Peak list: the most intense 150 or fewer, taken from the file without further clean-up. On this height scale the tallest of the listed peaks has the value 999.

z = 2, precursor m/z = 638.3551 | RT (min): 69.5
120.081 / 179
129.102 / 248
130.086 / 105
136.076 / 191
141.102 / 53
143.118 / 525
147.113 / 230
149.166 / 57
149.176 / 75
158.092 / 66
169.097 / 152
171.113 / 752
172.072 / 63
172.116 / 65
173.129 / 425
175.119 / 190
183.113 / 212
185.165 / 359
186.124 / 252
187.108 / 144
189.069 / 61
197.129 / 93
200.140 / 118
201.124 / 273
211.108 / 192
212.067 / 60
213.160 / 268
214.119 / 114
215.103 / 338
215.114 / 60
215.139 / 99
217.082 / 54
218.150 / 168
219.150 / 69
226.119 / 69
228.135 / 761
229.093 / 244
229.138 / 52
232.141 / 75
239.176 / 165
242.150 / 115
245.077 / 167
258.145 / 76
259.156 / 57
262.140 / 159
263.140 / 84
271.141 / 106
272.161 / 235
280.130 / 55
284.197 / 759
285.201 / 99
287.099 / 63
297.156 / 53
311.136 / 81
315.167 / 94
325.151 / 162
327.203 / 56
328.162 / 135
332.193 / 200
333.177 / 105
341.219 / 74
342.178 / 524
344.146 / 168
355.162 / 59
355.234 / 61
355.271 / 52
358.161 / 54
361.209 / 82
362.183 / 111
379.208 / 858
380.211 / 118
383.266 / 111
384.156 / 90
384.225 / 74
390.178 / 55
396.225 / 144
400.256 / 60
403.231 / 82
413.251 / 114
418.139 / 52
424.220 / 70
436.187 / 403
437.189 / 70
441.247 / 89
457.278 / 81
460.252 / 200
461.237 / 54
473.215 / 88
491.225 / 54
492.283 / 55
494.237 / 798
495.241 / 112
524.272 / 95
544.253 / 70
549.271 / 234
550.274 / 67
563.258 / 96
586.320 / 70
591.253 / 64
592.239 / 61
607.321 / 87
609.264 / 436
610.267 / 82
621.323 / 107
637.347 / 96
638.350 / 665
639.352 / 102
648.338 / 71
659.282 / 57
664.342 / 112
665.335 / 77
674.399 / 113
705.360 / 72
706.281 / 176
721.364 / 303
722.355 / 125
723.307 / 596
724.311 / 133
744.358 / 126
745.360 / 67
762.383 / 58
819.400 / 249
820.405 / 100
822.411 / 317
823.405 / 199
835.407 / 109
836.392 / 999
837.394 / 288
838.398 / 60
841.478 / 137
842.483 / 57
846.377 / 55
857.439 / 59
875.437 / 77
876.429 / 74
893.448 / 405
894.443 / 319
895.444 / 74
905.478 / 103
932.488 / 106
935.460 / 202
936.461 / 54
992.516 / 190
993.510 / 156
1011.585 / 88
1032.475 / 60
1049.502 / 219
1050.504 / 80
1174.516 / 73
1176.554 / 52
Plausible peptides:
1. AVIVATGGFGANAK | secure
Modified residues: none
Formula: C57H94N16O17
Monoisotopic mass: 1274.6983 Da
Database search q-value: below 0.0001
Protein's organism: Fusobacterium nucleatum
Peak identities: 120.081: immonium F | 129.102: y1-H2O | 130.086: y1-NH3 | 143.118: a2 | 147.113: y1 | 171.113: b2 | 172.116: b2 isotope | 200.140: y2-H2O | 201.124: y2-NH3 | 218.150: y2 | 272.161: internal-VAT | 284.197: b3 | 285.201: b3 isotope | 315.167: y3-NH3 | 332.193: y3 | 355.271: a4 | 383.266: b4 | 390.178: internal-FGAN | 403.231: y4 | 460.252: y5 | 607.321: y6 | 664.342: y7 | 721.364: y8 | 822.411: y9 | 875.437: y10-H2O | 876.429: y10-NH3 | 893.448: y10 | 992.516: y11
Further peaks fit a co-eluting peptide: LNNVLNNDFGR, charge 2, m/z 638.33; its peaks: 175.119: y1 | 228.135: b2 | 232.141: y2 | 342.178: b3 | 379.208: y3 | 441.247: b4 | 494.237: y4 | 835.407: y7

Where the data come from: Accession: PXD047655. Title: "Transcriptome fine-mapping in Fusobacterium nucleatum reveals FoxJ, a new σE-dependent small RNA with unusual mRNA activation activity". The biological material was derived from Fusobacterium nucleatum subsp. nucleatum ATCC 23726. Experimental condition: strain: ATCC 23726; material: cells; genome: NZ_CP028109.1. Cleavage enzyme: trypsin. Instrument and fragmentation method: Orbitrap Fusion, HCD.